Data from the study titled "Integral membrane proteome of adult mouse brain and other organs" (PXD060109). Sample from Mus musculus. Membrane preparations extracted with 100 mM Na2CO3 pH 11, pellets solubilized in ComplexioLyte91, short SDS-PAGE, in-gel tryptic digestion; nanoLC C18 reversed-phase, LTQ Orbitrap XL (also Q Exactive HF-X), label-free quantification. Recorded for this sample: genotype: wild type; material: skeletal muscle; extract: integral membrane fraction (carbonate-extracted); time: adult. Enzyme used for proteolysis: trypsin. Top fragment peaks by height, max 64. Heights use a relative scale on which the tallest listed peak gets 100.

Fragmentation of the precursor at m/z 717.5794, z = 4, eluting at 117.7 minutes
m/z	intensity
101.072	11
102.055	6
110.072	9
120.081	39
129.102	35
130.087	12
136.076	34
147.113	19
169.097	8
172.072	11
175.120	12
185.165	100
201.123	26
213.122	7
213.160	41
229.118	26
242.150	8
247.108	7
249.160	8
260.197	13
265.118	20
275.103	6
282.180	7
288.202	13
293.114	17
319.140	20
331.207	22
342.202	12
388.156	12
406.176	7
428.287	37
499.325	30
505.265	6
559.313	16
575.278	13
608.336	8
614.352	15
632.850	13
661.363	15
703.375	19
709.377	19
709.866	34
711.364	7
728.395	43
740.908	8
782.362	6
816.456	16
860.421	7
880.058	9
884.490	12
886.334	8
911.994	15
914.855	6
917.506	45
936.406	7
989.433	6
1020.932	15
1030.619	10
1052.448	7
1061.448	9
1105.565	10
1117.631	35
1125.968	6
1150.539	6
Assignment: IVEYLQSYDEITAM(ox)TGDGVNDAPALK, carrying a calcium ion in place of two protons (+37.947 Da) at an undetermined site
Chance of being right: 40%
Neutral mass: 2866.288 Da
Annotation: 185.165 a2, 728.395 y7, 213.160 b2, 428.287 y4, 129.102 y1-18, 136.076 imm Y, 499.325 y5, 147.113 y1, 614.352 y6, 260.197 y2, 884.490 y9, 130.087 y1-17, 342.202 b3, 101.072 imm Q, 1061.448 y20^2, 936.406 y18^2, 711.364 y7-17, 282.180 internal-PAL, 1052.448 y20-18^2, 505.265 b4, 102.055 imm E